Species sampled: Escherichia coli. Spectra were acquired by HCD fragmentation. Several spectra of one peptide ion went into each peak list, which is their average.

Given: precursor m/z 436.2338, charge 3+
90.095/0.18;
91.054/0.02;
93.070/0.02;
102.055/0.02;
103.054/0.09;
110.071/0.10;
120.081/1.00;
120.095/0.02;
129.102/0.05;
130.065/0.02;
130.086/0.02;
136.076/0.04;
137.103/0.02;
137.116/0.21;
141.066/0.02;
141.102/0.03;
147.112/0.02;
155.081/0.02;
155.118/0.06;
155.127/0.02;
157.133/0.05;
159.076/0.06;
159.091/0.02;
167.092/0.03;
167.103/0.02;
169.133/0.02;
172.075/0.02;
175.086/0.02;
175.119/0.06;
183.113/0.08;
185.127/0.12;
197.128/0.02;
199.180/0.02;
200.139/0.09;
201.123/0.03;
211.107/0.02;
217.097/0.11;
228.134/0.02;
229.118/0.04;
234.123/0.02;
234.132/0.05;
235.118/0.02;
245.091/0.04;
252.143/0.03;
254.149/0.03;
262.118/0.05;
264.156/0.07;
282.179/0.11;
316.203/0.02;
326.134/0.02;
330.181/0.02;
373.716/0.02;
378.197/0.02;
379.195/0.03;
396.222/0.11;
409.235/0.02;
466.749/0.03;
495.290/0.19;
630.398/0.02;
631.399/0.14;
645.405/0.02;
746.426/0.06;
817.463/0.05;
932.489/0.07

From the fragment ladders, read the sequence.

With m/z 436.2338 and charge 3+, the precursor has a neutral mass of 1305.680 Da.

y ladder (C-terminus first), start = water + proton (19.018):
y1 185.127: +166.109 = R(+10.01)
y2 282.179: +97.052 = P
y3 396.222: +114.043 = N
y4 495.290: +99.068 = V
y5 631.399: +136.109 = K(+8.01)
y6 746.426: +115.027 = D
y7 817.463: +71.037 = A
y8 932.489: +115.026 = D
Remainder from the last y ion to MH+: 374.20 = an unread stretch

Reading, N- to C-terminus: [374.20 Da]DADK[Label:13C(6)15N(2)]VNPR[Label:13C(6)15N(4)] (unresolved stretches are given as masses).

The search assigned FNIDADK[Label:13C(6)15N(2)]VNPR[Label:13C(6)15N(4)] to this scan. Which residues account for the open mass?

The gap of 374.20 is FNI, calculated 374.195.
The whole peptide comes to 1305.680 Da, against 1305.680 measured.

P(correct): 99%
Marked peaks: 120.081: Imm-F | 185.127: y1 | 200.139: internal NI-CO | 201.123: internal ID-CO | 228.134: internal NI | 229.118: internal ID | 234.123: a2 | 245.091: b2-NH3 | 252.143: internal DK[Label:13C(6)15N(2)] | 262.118: b2 | 282.179: y2 | 316.203: y5++ | 373.716: y6++ | 379.195: y3-NH3 | 396.222: y3 | 409.235: y7++ | 466.749: y8++ | 495.290: y4 | 631.399: y5 | 746.426: y6 | 817.463: y7 | 932.489: y8